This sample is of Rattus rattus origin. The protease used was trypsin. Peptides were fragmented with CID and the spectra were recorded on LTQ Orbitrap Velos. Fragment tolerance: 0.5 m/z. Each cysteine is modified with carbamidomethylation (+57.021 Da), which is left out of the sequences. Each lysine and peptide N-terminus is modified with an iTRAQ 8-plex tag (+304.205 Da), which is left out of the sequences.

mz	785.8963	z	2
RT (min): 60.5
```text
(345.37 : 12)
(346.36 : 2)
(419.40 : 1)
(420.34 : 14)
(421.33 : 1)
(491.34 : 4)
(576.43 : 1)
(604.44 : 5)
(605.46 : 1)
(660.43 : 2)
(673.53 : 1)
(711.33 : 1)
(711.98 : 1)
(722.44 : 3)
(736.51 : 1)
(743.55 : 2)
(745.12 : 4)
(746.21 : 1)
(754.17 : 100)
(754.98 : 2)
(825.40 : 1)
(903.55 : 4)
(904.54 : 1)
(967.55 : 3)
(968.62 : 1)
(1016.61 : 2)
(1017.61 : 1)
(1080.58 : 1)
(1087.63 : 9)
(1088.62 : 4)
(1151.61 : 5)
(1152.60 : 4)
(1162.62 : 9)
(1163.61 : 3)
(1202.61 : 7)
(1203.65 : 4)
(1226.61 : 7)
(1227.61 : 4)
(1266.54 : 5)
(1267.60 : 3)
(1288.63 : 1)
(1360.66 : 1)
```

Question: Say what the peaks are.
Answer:
y3 +GLR 345.37
y8 967.55
y10 +AI 1151.61
b1 +D 420.34
b2 +A 491.34
b3 +I 604.44
b8 1226.61
a3 576.43
b1 isotope 421.33
b3 isotope 605.46
y8 isotope 968.62
y10 isotope 1152.60
b8 isotope 1227.61

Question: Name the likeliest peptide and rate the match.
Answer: DAICM(+15.99)SLDGLR
How sure: 0.99

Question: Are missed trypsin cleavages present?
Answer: None were missed.

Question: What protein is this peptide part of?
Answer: ARFGEF family member 3 (Arfgef3, A0A8I5ZMK5, Rattus norvegicus), residues 905 to 915; the same sequence is also encoded elsewhere (other genes: 1).